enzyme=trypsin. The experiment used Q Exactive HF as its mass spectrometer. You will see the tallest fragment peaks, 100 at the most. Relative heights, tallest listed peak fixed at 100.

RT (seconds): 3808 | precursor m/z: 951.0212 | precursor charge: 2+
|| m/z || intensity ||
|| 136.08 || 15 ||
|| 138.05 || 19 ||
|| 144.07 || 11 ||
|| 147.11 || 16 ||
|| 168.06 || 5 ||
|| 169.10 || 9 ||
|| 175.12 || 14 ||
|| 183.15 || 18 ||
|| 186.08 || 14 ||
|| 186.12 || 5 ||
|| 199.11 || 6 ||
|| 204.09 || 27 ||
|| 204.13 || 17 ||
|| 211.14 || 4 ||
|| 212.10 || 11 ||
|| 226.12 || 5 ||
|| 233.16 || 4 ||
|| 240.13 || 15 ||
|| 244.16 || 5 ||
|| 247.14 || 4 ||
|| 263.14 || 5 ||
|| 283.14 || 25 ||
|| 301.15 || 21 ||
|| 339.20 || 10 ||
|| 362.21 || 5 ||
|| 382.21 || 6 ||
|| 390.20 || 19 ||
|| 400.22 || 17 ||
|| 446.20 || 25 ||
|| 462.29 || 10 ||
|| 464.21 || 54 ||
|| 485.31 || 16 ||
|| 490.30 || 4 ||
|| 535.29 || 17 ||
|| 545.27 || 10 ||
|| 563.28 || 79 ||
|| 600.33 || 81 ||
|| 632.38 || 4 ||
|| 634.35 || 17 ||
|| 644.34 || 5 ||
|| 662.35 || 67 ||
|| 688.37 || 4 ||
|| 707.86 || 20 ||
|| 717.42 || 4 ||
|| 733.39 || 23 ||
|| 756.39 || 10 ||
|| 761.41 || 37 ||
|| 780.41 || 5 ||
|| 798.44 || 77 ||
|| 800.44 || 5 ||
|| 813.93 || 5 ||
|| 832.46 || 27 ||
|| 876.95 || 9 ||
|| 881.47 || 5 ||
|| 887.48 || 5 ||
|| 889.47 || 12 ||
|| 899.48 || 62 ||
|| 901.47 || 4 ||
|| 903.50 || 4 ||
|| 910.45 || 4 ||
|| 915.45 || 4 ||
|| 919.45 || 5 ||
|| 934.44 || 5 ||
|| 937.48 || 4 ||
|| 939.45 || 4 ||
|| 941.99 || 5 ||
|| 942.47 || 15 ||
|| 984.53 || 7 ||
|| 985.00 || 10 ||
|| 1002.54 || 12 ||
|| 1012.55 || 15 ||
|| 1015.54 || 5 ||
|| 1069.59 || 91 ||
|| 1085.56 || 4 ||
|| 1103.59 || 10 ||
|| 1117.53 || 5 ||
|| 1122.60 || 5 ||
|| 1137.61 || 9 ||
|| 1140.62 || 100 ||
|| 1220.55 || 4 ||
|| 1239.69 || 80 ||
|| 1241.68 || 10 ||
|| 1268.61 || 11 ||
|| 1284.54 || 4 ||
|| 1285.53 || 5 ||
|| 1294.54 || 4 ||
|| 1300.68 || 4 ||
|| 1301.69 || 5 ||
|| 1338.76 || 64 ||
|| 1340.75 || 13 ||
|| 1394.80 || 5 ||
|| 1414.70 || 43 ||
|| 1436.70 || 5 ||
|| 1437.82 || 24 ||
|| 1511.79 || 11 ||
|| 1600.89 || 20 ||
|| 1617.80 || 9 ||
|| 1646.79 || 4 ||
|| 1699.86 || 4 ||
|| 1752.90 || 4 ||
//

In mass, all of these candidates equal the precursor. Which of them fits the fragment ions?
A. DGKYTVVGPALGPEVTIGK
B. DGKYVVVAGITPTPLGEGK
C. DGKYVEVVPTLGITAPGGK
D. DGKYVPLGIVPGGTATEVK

Answer: B, DGKYVVVAGITPTPLGEGK. Ion types: b and y; matched: 7 for A, 24 for B, 8 for C and 7 for D.

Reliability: high
Fragment annotation:
  136.08 immonium Y
  147.11 y(1)
  183.15 internal PL-CO
  186.12 y(2)-H2O
  199.11 internal TP
  204.13 y(2)
  211.14 internal PL
  263.14 internal YV
  283.14 b(3)-H2O
  301.15 b(3)
  362.21 internal YVV
  390.20 y(4)
  446.20 b(4)-H2O
  464.21 b(4)
  490.30 internal KYVV
  535.29 y(11)^2+
  545.27 b(5)-H2O
  563.28 b(5)
  600.33 y(6)
  634.35 a(6)
  644.34 b(6)-H2O
  662.35 b(6)
  761.41 b(7)
  780.41 y(8)-H2O
  798.44 y(8)
  832.46 b(8)
  881.47 y(9)-H2O
  889.47 b(9)
  899.48 y(9)
  1002.54 b(10)
  1012.55 y(10)
  1069.59 y(11)
  1103.59 b(11)
  1122.60 y(12)-H2O
  1140.62 y(12)
  1239.69 y(13)
  1301.69 b(13)
  1338.76 y(14)
  1437.82 y(15)
  1600.89 y(16)